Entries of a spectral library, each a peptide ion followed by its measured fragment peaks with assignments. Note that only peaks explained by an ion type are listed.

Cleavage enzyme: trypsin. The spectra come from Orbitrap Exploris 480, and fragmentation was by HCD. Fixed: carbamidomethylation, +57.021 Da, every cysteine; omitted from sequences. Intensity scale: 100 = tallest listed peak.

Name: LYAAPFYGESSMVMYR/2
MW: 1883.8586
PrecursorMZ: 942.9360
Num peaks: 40
120.081 2 immonium F
136.076 12 immonium Y
141.102 2 internal-AP-CO
169.097 2 internal-AP
175.119 4 y_1
217.133 12 internal-PF-CO
235.107 4 internal-YA
240.133 1 internal-AAP
245.128 15 internal-PF
249.159 23 a_2
277.154 38 b_2
306.144 7 internal-YAA
316.167 2 internal-APF
338.181 3 y_2
348.191 62 b_3
391.233 6 a_4
408.191 7 internal-PFY
419.228 9 b_4
465.214 1 internal-PFYG
469.221 6 y_3
479.231 1 internal-APFY
516.280 1 b_5
568.290 3 y_4
594.254 3 internal-PFYGE
699.329 3 y_5
724.819 2 y_12-H2O^2
733.825 19 y_12^2
769.341 5 y_13^2
786.360 5 y_6
826.411 1 b_7
873.393 12 y_7
1002.433 6 y_8
1059.457 37 y_9
1222.521 29 y_10
1369.592 13 y_11
1448.635 1 y_12-H2O
1449.625 2 y_12-NH3
1466.643 100 y_12
1537.676 8 y_13
1608.717 10 y_14
Chance of being right: 99%

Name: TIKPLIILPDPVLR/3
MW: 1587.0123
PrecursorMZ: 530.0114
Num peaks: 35
175.119 7 y_1
183.150 2 internal-PL-CO
185.092 9 internal-PD-CO
187.144 6 a_2
197.129 1 b_2-H2O
199.181 3 internal-LI-CO
211.144 5 internal-PL
213.086 18 internal-PD
215.140 3 b_2
227.176 2 internal-LI
242.665 4 y_4^2
271.174 1 y_2-NH3
324.227 7 internal-PLI
326.173 2 internal-LPD
339.238 2 internal-IKP
348.704 11 y_6^2
387.271 1 y_3
405.250 1 y_7^2
437.312 9 internal-PLII
452.320 10 internal-IKPL
467.297 2 y_4-NH3
484.323 98 y_4
550.394 3 internal-PLIIL
553.370 6 b_5
582.325 1 y_5-NH3
599.350 10 y_5
638.457 2 a_6
648.437 1 b_6-H2O
666.454 53 b_6
696.403 100 y_6
761.531 1 b_7-H2O
779.539 50 b_7
809.485 11 y_7
892.622 6 b_8
922.577 3 y_8
Chance of being right: 98%

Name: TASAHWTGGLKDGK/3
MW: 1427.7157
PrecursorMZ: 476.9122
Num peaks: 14
110.071 100 immonium H
129.102 70 y_1-H2O
130.086 14 y_1-NH3
145.097 49 a_2
147.112 30 y_1
173.092 25 b_2
204.134 16 y_2
296.135 10 internal-SAH
549.788 9 y_10^2
628.830 23 y_12^2
636.281 7 b_6-H2O
674.391 7 y_7
775.438 13 y_8
961.499 10 y_9
Chance of being right: 99%

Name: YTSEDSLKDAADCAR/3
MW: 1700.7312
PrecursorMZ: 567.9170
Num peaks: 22
136.076 100 immonium Y
175.119 9 y_1
189.086 4 internal-TS
217.081 5 internal-SE
237.123 38 a_2
247.108 5 b_2-H2O
265.118 14 b_2
332.109 4 internal-SED
406.186 10 y_3
419.140 4 internal-SEDS
453.706 5 y_8^2
521.214 7 y_4
553.766 6 y_10^2
611.280 10 y_11^2
663.286 13 y_6
675.806 5 y_12^2
710.307 4 y_13-H2O^2
719.317 50 y_13^2
760.834 4 y_14-H2O^2
769.843 30 y_14^2
778.314 28 y_7
906.409 16 y_8
Chance of being right: 99%